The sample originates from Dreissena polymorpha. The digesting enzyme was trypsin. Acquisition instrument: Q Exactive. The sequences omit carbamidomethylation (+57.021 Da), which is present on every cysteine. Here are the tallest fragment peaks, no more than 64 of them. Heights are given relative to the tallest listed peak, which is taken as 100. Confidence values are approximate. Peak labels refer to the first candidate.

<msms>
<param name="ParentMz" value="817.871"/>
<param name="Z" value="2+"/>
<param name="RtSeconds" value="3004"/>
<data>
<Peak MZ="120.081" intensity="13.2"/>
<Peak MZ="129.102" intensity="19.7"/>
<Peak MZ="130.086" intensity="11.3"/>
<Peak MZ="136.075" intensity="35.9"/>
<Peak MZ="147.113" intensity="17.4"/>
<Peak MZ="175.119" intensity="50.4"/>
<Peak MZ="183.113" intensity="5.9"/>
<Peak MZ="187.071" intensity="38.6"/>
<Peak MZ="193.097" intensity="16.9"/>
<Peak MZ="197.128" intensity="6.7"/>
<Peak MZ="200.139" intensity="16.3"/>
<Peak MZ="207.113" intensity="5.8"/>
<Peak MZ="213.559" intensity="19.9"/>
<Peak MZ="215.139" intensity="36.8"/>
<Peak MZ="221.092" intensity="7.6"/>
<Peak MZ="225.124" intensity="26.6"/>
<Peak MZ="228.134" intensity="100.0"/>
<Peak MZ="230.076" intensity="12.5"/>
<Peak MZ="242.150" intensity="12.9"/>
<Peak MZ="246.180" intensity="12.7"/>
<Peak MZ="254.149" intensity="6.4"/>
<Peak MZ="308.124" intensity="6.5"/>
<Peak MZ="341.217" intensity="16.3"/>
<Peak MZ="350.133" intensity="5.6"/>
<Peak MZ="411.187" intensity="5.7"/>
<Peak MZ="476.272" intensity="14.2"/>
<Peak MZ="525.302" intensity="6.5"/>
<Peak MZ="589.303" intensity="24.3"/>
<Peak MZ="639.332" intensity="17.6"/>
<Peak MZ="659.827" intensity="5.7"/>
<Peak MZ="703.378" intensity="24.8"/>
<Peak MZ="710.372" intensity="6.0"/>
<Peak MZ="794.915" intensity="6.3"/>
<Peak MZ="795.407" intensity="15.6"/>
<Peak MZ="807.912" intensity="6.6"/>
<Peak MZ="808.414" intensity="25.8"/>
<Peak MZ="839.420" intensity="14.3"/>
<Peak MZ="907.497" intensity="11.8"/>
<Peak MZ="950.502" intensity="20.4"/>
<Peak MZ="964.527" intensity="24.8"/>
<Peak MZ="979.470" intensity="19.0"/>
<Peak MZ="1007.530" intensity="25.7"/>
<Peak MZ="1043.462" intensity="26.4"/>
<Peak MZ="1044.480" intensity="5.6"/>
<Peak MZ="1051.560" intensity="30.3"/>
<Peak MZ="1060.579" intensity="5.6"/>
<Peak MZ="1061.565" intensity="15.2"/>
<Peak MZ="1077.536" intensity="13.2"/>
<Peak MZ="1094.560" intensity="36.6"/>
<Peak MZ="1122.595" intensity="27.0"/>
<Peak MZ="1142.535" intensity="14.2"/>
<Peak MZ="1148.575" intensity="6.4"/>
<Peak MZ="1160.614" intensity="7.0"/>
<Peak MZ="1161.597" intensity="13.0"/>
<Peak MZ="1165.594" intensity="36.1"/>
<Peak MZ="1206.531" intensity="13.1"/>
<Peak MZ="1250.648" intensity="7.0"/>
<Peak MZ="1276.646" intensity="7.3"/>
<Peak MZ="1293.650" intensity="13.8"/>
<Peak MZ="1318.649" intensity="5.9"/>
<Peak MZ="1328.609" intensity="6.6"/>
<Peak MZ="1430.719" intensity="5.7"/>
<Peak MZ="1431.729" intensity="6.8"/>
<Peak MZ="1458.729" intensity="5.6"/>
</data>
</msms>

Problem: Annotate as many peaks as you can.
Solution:
ion	m/z
y1-H2O	129.102
y1-NH3	130.086
imm Y	136.075
y1	147.113
a2	215.139
b2-H2O	225.124
y2	246.180
int. GEY	350.133
b4-H2O	411.187
y4	476.272
y5	639.332
y6	710.372
y7	839.420
y9-CH4SO	979.470
y9	1043.462
y10-CH4SO	1142.535
y10	1206.531

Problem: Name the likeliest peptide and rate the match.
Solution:
- ELGEYGM[Oxidation]EAYTEVK	0.99

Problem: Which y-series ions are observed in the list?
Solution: y1, y2, y4, y5, y6, y7, y9 and y10.

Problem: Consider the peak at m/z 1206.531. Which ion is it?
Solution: m/z 1206.531 = y10; the last 10 residues (YGMEAYTEVK), charge 1+.